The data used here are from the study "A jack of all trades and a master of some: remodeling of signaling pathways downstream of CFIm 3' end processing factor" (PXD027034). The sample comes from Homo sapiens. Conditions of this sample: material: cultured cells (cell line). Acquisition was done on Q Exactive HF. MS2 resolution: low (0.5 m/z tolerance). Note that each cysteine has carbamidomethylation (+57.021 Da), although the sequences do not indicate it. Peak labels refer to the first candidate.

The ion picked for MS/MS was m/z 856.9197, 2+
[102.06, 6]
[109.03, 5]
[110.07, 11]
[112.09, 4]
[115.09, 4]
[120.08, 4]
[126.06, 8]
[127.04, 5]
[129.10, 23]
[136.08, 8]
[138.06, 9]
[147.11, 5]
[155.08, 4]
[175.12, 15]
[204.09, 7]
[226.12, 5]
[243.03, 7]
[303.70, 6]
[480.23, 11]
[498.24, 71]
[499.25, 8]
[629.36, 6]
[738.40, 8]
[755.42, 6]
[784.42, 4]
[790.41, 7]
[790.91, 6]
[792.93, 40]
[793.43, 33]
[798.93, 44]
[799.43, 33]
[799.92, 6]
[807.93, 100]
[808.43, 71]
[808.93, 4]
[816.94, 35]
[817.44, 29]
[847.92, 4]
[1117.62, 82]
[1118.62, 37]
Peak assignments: nothing assigned
Sequence: unassigned
Measured neutral mass: 1711.825 Da